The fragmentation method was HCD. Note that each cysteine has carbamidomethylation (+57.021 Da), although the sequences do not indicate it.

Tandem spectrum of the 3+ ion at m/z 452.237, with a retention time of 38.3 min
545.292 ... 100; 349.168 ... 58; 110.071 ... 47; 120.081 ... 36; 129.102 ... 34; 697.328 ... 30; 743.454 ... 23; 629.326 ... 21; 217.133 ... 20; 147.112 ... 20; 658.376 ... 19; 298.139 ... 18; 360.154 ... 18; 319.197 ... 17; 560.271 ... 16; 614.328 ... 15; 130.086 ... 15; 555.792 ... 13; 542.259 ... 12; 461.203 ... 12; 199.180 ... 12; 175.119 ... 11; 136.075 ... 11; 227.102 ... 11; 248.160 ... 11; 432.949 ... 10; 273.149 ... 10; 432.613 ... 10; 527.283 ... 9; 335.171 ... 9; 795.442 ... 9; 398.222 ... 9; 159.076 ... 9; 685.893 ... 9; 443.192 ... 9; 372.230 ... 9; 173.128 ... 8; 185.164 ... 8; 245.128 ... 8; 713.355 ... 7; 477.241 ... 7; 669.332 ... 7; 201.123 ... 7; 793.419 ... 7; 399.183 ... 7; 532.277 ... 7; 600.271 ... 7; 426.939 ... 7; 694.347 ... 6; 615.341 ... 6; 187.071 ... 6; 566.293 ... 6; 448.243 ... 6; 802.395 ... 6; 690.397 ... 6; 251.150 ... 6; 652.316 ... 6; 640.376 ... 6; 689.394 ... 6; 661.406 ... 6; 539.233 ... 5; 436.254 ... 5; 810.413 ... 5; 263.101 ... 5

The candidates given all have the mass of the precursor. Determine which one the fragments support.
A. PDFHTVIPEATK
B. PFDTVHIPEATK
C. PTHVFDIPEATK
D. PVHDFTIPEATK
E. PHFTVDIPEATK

Final answer: B, PFDTVHIPEATK. Counting the matched b and y ions gives 12 for A, 18 for B, 11 for C, 11 for D and 11 for E.

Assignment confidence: high
Fragment annotation: imm. H (110.071); imm. F (120.081); y1-H2O (129.102); y1-NH3 (130.086); y1 (147.112); int(TV-CO) (173.128); int(TV) (201.123); a2 (217.133); int(PE) (227.102); b2 (245.128); y2 (248.160); int(HI) (251.150); int(FD) (263.101); y5++ (273.149); int(PEA) (298.139); y3 (319.197); b6++ (349.168); b3 (360.154); y7++ (398.222); b4-H2O (443.192); y4 (448.243); b4 (461.203); int(HIPE) (477.241); y5-H2O (527.283); a5 (532.277); b5-H2O (542.259); y5 (545.292); y10++ (555.792); b5 (560.271); y11++ (629.326); y6 (658.376); a6 (669.332); b6 (697.328); y7 (795.442); b7 (810.413)